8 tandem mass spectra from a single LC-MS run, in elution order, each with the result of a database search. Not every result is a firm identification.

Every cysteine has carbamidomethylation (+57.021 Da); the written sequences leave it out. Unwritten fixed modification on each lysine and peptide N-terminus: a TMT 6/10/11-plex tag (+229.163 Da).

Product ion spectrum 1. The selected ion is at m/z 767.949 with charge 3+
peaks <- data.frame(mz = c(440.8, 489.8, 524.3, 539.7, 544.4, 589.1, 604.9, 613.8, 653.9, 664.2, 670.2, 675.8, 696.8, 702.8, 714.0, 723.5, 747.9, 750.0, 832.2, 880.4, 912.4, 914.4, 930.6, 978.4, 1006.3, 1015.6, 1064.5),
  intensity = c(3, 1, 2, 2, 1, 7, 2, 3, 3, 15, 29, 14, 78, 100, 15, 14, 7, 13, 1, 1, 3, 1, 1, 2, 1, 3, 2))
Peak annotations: 978.4 (b6), 1064.5 (b15 2+), 613.8 (y10-H3PO4 2+), 880.4 (b6-H3PO4), 440.8 (b6-H3PO4 2+), 589.1 (b8-H3PO4 2+), 1015.6 (b15-H3PO4 2+)
Best hit: DLT(+79.97)HSDS(+79.97)ESS(+79.97)LHM(+15.99)SDR [very weak]; DLT(+79.97)HSDS(+79.97)ES(+79.97)SLHM(+15.99)SDR [very weak]; DLT(+79.97)HSDSES(+79.97)S(+79.97)LHM(+15.99)SDR [very weak]; DLT(+79.97)HSDS(+79.97)ESSLHM(+15.99)S(+79.97)DR [very weak]

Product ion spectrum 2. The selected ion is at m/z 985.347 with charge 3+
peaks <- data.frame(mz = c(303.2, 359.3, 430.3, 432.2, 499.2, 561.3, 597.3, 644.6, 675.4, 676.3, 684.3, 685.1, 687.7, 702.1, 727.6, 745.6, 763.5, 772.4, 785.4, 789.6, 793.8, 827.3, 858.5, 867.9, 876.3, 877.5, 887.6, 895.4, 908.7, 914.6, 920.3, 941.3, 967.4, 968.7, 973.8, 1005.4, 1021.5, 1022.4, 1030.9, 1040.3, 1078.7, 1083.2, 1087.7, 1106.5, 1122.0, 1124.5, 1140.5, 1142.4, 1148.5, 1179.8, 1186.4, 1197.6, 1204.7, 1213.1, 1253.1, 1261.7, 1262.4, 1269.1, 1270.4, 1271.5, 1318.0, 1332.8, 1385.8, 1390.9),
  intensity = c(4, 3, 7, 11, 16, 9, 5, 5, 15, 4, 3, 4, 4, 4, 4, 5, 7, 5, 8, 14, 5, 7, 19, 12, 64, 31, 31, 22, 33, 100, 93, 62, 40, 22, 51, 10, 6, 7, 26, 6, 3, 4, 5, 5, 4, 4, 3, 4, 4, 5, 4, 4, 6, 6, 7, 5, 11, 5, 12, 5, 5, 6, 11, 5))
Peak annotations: 303.2 (y2), 432.2 (y3), 561.3 (y4), 675.4 (y5), 789.6 (y6), 876.3 (y7), 1005.4 (y8), 1106.5 (y9), 785.4 (y12 2+), 359.3 (b1), 430.3 (b2), 597.3 (b3), 895.4 (b6), 1142.4 (b8), 1270.4 (b9), 1140.5 (b17 2+), 1197.6 (b18 2+), 772.4 (y6-NH3), 793.8 (y13-H3PO4 2+), 499.2 (b3-H3PO4), 1124.5 (b8-H2O), 1148.5 (b18-H3PO4 2+), 1213.1 (b19-H3PO4 2+), 1253.1 (b19-H2O 2+), 858.5 (b12-H2O 2+ or y7-H2O), 877.5 (y7 M+1), 1271.5 (b9 M+1)
Best hit: EAS(+79.97)PSNSCQDS(+79.97)T(+79.97)DTESNNEEQR [very weak]; EAS(+79.97)PSNSCQDS(+79.97)TDT(+79.97)ESNNEEQR [very weak]; EAS(+79.97)PSNSCQDST(+79.97)DT(+79.97)ESNNEEQR [very weak]; EAS(+79.97)PSNS(+79.97)CQDSTDT(+79.97)ESNNEEQR [very weak]

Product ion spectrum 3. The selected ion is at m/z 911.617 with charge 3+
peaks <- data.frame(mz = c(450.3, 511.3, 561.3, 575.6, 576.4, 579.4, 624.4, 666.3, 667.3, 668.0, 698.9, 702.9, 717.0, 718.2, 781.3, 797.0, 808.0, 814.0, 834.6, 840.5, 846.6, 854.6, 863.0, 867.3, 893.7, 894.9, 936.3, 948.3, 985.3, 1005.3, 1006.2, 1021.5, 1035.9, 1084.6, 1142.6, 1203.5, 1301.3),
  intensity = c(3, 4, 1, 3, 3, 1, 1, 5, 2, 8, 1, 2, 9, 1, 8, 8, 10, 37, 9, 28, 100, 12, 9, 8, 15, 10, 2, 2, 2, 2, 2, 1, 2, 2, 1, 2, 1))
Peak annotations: 450.3 (y4), 666.3 (y6), 781.3 (y7), 1005.3 (y9), 511.3 (b7 2+), 575.6 (b8 2+), 717.0 (b10 2+), 893.7 (b13 2+), 1203.5 (y11-H3PO4), 808.0 (y14-H3PO4 2+), 668.0 (b10-H3PO4 2+), 667.3 (y6 M+1)
Best hit: AEGHS(+79.97)DDES(+79.97)DS(+79.97)EGS(+79.97)DSESTSR [strong]
Mods: phosphorylation on S5, phosphorylation on S9, phosphorylation on S11 and phosphorylation on S14
Chemical formula: C88[13C]4H146N27[15N]O60P4
Share of listed intensity explained: 22%

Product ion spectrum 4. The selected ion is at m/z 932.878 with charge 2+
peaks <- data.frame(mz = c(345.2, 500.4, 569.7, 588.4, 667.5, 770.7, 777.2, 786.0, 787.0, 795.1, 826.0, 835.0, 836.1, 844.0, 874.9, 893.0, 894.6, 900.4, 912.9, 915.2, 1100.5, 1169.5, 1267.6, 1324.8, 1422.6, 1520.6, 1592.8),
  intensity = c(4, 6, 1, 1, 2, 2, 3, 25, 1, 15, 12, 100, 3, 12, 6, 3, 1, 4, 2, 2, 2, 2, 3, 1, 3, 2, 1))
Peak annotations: 500.4 (y4), 345.2 (b1), 588.4 (b3), 1422.6 (y11-H3PO4), 770.7 (b5-H3PO4), 1100.5 (b7-H3PO4), 1267.6 (b8-H3PO4), 1592.8 (b11-H3PO4)
Best hit: DSRS(+79.97)LS(+79.97)YS(+79.97)PVER [weak]; DS(+79.97)RSLS(+79.97)YS(+79.97)PVER [very weak]; DSRS(+79.97)LSY(+79.97)S(+79.97)PVER [very weak]; DS(+79.97)RS(+79.97)LSYS(+79.97)PVER [very weak]

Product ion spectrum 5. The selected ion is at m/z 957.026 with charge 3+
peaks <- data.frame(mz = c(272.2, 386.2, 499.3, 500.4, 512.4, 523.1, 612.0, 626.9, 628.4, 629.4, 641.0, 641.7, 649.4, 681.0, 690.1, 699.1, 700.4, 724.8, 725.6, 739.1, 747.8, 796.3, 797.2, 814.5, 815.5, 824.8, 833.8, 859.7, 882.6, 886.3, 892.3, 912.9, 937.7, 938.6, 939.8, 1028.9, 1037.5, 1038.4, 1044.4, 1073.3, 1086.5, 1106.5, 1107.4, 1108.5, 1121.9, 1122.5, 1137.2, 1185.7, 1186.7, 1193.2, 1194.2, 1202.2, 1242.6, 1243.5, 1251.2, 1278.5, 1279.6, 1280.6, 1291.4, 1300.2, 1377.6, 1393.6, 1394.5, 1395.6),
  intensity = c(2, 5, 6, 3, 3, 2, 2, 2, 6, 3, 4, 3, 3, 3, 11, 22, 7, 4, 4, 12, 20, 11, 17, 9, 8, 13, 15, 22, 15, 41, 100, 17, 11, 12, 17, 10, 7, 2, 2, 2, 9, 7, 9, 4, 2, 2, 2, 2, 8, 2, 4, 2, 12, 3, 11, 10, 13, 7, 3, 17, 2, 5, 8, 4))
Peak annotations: 272.2 (y2), 386.2 (y3), 499.3 (y4), 628.4 (y5), 699.1 (y6), 814.5 (y7), 1106.5 (y9), 1278.5 (y11), 1393.6 (y12), 1073.3 (b6), 739.1 (b10 2+), 824.8 (b12 2+), 882.6 (b13 2+), 1185.7 (b18 2+), 1242.6 (b19 2+), 512.4 (b3-H3PO4), 1279.6 (b9-H3PO4), 690.1 (b10-H3PO4 2+), 796.3 (b11 2+ or y7-H2O), 629.4 (y5 M+1), 1280.6 (b9-H3PO4 M+1)
Best hit: GRS(+79.97)S(+79.97)ES(+79.97)SCGVDGDYEDAELNPR [very weak]; GRS(+79.97)SES(+79.97)S(+79.97)CGVDGDYEDAELNPR [very weak]; GRS(+79.97)S(+79.97)ESS(+79.97)CGVDGDYEDAELNPR [very weak]; GRSS(+79.97)ES(+79.97)S(+79.97)CGVDGDYEDAELNPR [very weak]

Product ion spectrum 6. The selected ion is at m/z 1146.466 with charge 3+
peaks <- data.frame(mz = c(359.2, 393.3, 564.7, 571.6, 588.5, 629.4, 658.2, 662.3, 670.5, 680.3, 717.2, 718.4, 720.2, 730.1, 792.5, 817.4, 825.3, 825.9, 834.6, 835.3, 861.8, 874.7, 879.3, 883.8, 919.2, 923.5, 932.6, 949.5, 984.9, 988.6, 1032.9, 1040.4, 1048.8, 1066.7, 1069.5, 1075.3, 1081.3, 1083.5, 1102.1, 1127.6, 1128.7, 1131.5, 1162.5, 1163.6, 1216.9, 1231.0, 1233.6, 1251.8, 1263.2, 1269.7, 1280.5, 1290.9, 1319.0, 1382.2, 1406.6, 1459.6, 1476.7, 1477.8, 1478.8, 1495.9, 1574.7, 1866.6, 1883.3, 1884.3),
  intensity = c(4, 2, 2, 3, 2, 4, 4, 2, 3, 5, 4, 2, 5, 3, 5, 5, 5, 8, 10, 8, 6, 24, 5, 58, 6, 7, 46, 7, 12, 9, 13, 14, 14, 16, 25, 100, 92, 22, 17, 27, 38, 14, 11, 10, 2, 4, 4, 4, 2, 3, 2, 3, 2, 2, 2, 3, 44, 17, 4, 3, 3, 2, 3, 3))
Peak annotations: 588.5 (y5), 359.2 (y6 2+), 1128.7 (y9), 564.7 (y9 2+), 883.8 (y15 2+), 932.6 (y16 2+), 792.5 (b5), 879.3 (b6), 1162.5 (b9), 1233.6 (b10), 1574.7 (b12), 1032.9 (b16 2+), 874.7 (y15-H2O 2+), 923.5 (y16-H2O 2+), 1231.0 (y22-H3PO4 2+), 1476.7 (b12-H3PO4), 1163.6 (b9 M+1), 1477.8 (b12-H3PO4 M+1)
Best hit: STFVQSPADACT(+79.97)PPDT(+79.97)SSAS(+79.97)EDEGSLRR [very weak]; STFVQSPADACT(+79.97)PPDTS(+79.97)SAS(+79.97)EDEGSLRR [very weak]; STFVQSPADACT(+79.97)PPDTSS(+79.97)AS(+79.97)EDEGSLRR [very weak]; STFVQSPADACT(+79.97)PPDT(+79.97)S(+79.97)SASEDEGSLRR [very weak]

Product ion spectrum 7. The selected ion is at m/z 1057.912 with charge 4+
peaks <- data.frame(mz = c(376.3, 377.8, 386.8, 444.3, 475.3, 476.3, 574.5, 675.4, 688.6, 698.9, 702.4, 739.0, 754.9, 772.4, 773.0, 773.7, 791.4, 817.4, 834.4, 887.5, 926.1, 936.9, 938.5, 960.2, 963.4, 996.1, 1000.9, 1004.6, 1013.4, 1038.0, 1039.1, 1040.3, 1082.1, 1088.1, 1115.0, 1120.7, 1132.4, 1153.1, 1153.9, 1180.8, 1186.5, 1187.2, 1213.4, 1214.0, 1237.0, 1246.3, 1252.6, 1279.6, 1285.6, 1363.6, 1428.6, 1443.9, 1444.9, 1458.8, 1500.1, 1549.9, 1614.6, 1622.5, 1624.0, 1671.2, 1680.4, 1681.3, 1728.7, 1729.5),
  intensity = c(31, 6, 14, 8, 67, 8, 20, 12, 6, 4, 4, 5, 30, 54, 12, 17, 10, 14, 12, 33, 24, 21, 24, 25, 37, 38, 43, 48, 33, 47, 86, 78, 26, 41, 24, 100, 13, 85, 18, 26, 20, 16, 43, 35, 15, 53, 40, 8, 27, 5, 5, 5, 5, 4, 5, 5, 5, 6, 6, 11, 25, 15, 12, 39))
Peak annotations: 376.3 (y1), 475.3 (y2), 574.5 (y3), 675.4 (y4), 772.4 (y5), 386.8 (y5 2+), 887.5 (y6), 702.4 (b4), 817.4 (b5), 1428.6 (b20 2+), 996.1 (b21 3+), 1549.9 (b22 2+), 1115.0 (b24 3+), 1729.5 (b25 2+), 791.4 (b17-H3PO4 3+), 1443.9 (b21-H3PO4 2+), 1622.5 (b24-H3PO4 2+), 1680.4 (b25-H3PO4 2+), 1120.7 (b25-H3PO4 3+), 1728.7 (b26-H3PO4 2+), 1000.9 (b22-H3PO4 3+ or y22 3+), 1132.4 (y25-H2O 3+ or y25-NH3 3+), 1153.1 (b25 3+ or b26-H3PO4 3+), 1186.5 (b17-H3PO4 2+ or b27-H3PO4 3+), 1252.6 (b29-H3PO4 3+ or b28 3+), 476.3 (y2 M+1)
Best hit: VDEEDS(+79.97)DEES(+79.97)HHDEMS(+79.97)EQEEELEDDPTVVK [moderate]

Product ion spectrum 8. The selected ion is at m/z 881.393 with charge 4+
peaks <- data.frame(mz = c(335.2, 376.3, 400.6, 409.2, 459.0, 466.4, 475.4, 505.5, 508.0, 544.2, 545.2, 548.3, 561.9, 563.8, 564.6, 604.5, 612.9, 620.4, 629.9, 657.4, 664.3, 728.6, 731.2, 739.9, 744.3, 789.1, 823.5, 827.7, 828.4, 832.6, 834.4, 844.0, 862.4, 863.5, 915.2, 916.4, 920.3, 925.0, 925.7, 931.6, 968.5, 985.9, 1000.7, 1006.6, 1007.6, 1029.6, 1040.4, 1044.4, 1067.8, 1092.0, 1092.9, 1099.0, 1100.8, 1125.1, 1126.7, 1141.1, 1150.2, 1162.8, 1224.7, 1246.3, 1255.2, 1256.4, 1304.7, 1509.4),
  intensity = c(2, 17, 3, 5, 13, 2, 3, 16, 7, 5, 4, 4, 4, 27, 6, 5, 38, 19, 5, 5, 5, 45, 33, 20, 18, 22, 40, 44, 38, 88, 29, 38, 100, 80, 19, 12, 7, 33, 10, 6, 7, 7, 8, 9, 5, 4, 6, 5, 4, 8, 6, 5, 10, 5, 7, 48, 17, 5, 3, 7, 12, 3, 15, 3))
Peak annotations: 376.3 (y1), 505.5 (y2), 620.4 (y3), 915.2 (y5), 1224.7 (y8), 612.9 (y8 2+), 789.1 (y12 2+), 931.6 (b5), 466.4 (b5 2+), 1150.2 (b17 2+), 1255.2 (b19 2+), 1304.7 (b20 2+), 409.2 (y5-H3PO4 2+), 459.0 (y6-H3PO4 2+), 1029.6 (y7-H3PO4), 1126.7 (y8-H3PO4), 563.8 (y8-H3PO4 2+), 739.9 (y12-H3PO4 2+), 1000.7 (y16-H3PO4 2+), 1044.4 (y17-H3PO4 2+), 664.3 (b9-H3PO4 2+), 728.6 (b10-H3PO4 2+), 834.4 (b12-H3PO4 2+), 925.0 (b13-H3PO4 2+), 1100.8 (b17-H3PO4 2+), 1141.1 (b17-H2O 2+), 916.4 (y5 M+1)
Best hit: WEETRT(+79.97)PESQPDT(+79.97)PPGTPLVS(+79.97)QDEK [weak]; WEETRTPES(+79.97)QPDT(+79.97)PPGTPLVS(+79.97)QDEK [weak]

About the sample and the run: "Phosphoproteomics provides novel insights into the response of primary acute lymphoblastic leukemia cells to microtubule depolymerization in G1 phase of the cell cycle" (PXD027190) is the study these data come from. This one is from Homo sapiens. Conditions of this sample: strain: ALL-5 primary acute lymphoblastic leukemia cells; material: cells (G1 phase, elutriated); health: acute lymphoblastic leukemia; medium: Iscove's Modified Dulbecco's Medium with supplements; extract: phosphopeptide enriched (TiO2 and Fe-NTA). The peptides come from proteins digested with trypsin. The measurements were made on Orbitrap Fusion Lumos. Low-resolution MS/MS; allow 0.5 m/z on fragment masses.